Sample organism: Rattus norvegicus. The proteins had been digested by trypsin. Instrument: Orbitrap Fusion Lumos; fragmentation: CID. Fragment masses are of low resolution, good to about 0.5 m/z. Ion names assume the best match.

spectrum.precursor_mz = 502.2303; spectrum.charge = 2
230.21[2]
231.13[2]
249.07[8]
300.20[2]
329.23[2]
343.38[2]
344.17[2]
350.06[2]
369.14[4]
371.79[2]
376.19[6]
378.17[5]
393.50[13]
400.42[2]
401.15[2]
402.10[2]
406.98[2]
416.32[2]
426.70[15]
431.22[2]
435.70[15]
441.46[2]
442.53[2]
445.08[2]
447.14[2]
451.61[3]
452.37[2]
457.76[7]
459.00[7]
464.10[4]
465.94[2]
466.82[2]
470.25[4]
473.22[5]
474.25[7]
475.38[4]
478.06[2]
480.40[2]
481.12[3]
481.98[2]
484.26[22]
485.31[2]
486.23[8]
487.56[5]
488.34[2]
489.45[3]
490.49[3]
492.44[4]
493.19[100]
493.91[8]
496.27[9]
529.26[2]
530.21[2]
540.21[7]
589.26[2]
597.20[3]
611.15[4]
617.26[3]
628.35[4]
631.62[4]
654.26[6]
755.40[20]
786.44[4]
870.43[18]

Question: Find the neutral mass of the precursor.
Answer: Applying (m/z − 1.00728) × 2 yields 1002.446 Da.

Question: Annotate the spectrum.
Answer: 249.07: y2, 350.06: y3, 464.10: y5, 611.15: y6, 540.21: b2, 654.26: b4, 755.40: b5, 870.43: b6, 493.19: precursor-H2O²⁺

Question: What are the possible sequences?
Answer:
- [+229.1629]-YFGGTDD (0.99)

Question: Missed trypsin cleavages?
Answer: It has none.

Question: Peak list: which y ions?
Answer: y2, y3, y5 and y6.

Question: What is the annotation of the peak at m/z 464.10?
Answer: At m/z 464.10 the ion is y5, which denotes the last 5 residues (GGTDD), charge 1+.

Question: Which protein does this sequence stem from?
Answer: Carboxylesterase 1D (Ces1d, P16303), residues 401 to 407.